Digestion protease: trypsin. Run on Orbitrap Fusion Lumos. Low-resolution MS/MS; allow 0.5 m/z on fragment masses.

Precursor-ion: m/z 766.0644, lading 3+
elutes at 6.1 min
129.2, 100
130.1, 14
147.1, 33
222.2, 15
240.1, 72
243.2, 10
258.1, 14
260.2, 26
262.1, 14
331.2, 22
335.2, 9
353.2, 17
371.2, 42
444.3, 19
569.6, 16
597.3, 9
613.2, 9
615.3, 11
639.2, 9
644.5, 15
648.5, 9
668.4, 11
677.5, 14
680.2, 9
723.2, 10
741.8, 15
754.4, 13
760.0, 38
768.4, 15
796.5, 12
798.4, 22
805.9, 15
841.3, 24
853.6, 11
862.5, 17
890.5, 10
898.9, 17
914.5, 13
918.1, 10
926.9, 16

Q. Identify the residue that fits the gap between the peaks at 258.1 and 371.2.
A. gap=113.1; residue=leucine or isoleucine (L/I); residue mass=113.1

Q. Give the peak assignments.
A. y1-H2O 129.2, y1 147.1, b2-H2O 240.1, b2 258.1, y2 260.2, y3 331.2, b3-H2O 353.2, b3 371.2, y4 444.3, b5-H2O 597.3, b5 615.3, y6 644.5, b11(2+) 648.5, b6-H2O or y13-H2O(2+) 668.4, y13(2+) 677.5, y20(3+) 723.2, y14(2+) 741.8, precursor-H2O(3+) 760.0, b14-H2O(2+) 768.4, b7-H2O 796.5, y15(2+) 805.9, y16(2+) 841.3, b16-H2O(2+) 853.6, b16(2+) 862.5, y17(2+) 898.9, y9 914.5, b17-H2O(2+) 918.1, b17(2+) 926.9

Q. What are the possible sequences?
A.
* EKIEDAKESQHSGNVAELALK (99%)